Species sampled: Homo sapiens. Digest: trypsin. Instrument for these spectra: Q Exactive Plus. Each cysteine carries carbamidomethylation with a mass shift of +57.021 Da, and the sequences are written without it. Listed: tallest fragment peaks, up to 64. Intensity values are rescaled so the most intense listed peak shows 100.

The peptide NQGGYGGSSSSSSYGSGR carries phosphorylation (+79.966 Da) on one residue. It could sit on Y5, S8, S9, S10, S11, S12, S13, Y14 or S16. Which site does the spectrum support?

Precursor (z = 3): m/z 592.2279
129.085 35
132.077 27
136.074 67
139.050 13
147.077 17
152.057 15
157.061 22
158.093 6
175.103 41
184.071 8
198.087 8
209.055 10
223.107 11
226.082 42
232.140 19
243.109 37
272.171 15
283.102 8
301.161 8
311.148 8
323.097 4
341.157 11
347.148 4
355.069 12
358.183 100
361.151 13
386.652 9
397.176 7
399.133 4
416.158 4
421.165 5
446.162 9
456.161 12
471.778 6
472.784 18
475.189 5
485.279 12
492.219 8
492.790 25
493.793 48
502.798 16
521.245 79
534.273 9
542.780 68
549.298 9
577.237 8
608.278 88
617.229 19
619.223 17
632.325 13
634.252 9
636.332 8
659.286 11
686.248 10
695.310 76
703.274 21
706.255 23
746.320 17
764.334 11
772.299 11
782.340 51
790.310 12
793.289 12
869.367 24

The evidence from y3 at 399.133 and y4 at 456.161 fits S16 and not Y14. The signal assigned to y3 at 399.133 and y4 at 456.161 is compatible with S16 and not with S13. Agreement with y3 at 399.133, y4 at 456.161 and y6 at 706.255 is found for S16 but not for S12. site: S16 | peptide: NQGGYGGSSSSSSYGS[Phospho]GR.

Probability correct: 99%
Peaks accounted for: imm. Y at 136.07, y1-NH3 at 158.09, b2-NH3 at 226.08, y2 at 232.14, b2 at 243.11, b3-NH3 at 283.10, y3-H3PO4 at 301.16, y4-H3PO4 at 358.18, y3 at 399.13, y4 at 456.16, y5-H3PO4 at 521.25, b6 at 577.24, y6-H3PO4 at 608.28, b7-NH3 at 617.23, y5 at 619.22, b7 at 634.25, y7-H3PO4 at 695.31, b8-H2O at 703.27, y6 at 706.26, y8-H3PO4 at 782.34, b9-H2O at 790.31, y7 at 793.29, y9-H3PO4 at 869.37